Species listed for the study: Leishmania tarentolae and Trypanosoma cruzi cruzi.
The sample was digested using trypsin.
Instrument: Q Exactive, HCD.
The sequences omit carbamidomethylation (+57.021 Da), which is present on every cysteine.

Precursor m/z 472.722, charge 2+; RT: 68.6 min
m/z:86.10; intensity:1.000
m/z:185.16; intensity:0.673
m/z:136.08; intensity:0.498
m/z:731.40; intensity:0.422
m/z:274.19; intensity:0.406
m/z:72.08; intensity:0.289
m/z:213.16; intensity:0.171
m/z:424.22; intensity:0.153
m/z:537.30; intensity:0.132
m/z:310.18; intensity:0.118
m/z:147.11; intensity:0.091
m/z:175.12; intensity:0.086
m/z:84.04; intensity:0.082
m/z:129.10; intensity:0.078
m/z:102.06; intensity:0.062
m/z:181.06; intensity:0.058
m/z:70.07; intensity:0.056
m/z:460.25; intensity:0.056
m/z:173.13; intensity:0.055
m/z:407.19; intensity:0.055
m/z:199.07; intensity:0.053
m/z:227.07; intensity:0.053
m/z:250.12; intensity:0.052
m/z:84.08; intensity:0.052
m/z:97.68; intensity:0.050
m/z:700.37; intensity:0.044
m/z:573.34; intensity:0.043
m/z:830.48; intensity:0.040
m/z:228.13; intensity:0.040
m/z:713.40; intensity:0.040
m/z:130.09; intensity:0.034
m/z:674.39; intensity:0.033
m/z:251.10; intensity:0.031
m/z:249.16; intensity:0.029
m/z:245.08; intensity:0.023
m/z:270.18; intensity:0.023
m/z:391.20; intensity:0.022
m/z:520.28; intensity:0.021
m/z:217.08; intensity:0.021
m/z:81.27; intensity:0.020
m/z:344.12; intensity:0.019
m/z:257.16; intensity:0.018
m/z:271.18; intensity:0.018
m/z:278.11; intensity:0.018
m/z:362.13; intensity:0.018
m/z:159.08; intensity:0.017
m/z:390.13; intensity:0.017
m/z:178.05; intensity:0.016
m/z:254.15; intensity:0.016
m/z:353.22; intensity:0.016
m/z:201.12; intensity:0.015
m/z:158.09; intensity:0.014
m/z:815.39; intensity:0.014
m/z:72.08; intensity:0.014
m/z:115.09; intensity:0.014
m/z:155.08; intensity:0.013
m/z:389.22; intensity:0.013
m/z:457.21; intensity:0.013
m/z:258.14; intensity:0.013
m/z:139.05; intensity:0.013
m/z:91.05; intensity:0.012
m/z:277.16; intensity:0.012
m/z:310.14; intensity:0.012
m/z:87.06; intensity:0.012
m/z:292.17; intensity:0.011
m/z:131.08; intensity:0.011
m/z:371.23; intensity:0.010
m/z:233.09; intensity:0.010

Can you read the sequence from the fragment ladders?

The precursor is at m/z 472.722, its charge is 2+, and its neutral mass is 943.429 Da.

y series, read from the C-terminus, starting from water plus a proton (19.018):
y1 147.11: +128.09 = K
y2 310.18: +163.07 = Y
y3 424.22: +114.04 = N
y4 537.30: +113.08 = L/I
y5 700.37: +163.07 = Y
y6 815.39: +115.02 = D
Whole peptide (MH+) minus the last y ion: 129.05 = E

The assignment is EDYLNYK, and calculation gives its mass as 943.429 Da. The mass differences alone cannot distinguish L from I.

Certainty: high, 99%
What each peak is: 86.10 L/I immonium; 136.08 Y immonium; 424.22 y(3); 537.30 y(4); 310.18 y(2); 147.11 y(1); 84.04 E-18 immonium; 129.10 y(1)-18; 102.06 a(1); 407.19 y(3)-17; 227.07 b(2)-18; 250.12 internal NY-28; 84.08 K-17 immonium; 700.37 y(5); 228.13 internal LN; 130.09 y(1)-17; 249.16 internal YL-28; 245.08 b(2); 391.20 internal YLN; 520.28 y(4)-17; 217.08 a(2); 278.11 internal NY; 390.13 b(3)-18; 815.39 y(6); 277.16 internal YL; 87.06 N immonium; 292.17 y(2)-18
Apparently also in the isolation window: LVGTIADVR (2+, m/z 472.28): 175.12 y(1); 213.16 b(2); 270.18 b(3); 274.19 y(2); 371.23 b(4); 460.25 y(4); 573.34 y(5); 731.40 y(7); 830.48 y(8)